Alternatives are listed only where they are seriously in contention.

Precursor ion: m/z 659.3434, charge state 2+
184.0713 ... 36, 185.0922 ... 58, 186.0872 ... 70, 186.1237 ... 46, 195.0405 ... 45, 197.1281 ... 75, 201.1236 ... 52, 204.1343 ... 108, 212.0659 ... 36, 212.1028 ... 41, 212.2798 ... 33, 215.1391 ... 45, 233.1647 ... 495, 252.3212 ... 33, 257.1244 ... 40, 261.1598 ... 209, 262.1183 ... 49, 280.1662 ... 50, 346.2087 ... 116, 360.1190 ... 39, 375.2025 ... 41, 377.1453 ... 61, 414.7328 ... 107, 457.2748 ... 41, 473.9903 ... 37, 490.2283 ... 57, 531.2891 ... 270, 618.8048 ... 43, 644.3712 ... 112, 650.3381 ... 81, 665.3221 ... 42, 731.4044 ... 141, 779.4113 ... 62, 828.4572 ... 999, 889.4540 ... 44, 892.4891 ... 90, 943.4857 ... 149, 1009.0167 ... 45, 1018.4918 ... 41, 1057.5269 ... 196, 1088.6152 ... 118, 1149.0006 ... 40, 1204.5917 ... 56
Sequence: LFNDPSLGGAAGAK, almost certain, 99%
Modifications: none | Monoisotopic mass: 1316.6725 Da | Intensity explained: 74% | Bond coverage: 8 of 13 | Protein's organism: Chlorobaculum tepidum | Order taken from the database: G8-A10, A11-K14
Peak assignments:
| m/z | ion |
|---|---|
| 346.21 | y4 |
| 531.29 | y7 |
| 644.37 | y8 |
| 731.40 | y9 |
| 828.46 | y10 |
| 414.73 | y10(2+) |
| 943.49 | y11 |
| 1057.53 | y12 |
| 1204.59 | y13 |
| 261.16 | b2 |
| 375.20 | b3 |
| 490.23 | b4 |
| 201.12 | y2-NH3 |
| 233.16 | a2 |
| 650.34 | precursor-H2O(2+) |
| 185.09 | internal PS |
| 186.09 | internal GGA |
| 257.12 | internal GGAA |
| 262.12 | internal FN |
| 377.15 | internal FND |

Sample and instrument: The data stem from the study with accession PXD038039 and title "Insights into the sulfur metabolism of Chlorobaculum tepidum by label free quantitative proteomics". organism=Chlorobaculum tepidum TLS. Label-free proteomics of the green sulfur bacterium Chlorobaculum tepidum at different metabolic states: sulfur production (10 h), start (20 h) and end (40 h) of sulfur consumption after incubation. Whole cell lysates and purified extracellular sulfur globules were analysed. Conditions of this sample: material: extracellular sulfur globules; time: 20 hours post incubation. Digestion of the proteins employed trypsin. Which fragmentation method? HCD.